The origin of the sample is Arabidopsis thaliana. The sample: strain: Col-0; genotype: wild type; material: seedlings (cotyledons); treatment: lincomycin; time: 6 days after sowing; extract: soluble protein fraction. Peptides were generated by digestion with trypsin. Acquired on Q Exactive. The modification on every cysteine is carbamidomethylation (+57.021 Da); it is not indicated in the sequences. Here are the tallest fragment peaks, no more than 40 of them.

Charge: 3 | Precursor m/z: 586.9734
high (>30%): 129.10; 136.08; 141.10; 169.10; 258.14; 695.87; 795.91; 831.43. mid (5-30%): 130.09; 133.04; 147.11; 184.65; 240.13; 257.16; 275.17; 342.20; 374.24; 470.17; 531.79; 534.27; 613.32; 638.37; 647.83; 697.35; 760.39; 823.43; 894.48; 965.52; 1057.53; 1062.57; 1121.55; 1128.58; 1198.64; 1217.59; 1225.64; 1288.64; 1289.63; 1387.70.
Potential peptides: {"PAAEIRPGAAQYCVQK": "99%"}
PTMs: only the fixed ones; Molecular formula: C76H123N23O23S; Bonds covered: 10 of 15; Measured neutral mass: 1757.898 Da; Order taken from the database: I5-R6, P7-Q11
Ions assigned: 129.10 is y1-H2O, 130.09 is y1-NH3, 133.04 is imm C(cam), 136.08 is imm Y, 141.10 is a2, 147.11 is y1, 169.10 is b2, 240.13 is b3, 257.16 is y2-H2O, 258.14 is y2-NH3, 275.17 is y2, 374.24 is y3, 531.79 is b11++, 534.27 is y4, 613.32 is b12++, 638.37 is b6, 695.87 is y12++, 697.35 is y5, 760.39 is y13++, 795.91 is y14++, 831.43 is y15++, 1062.57 is b11, 1121.55 is y10, 1225.64 is b12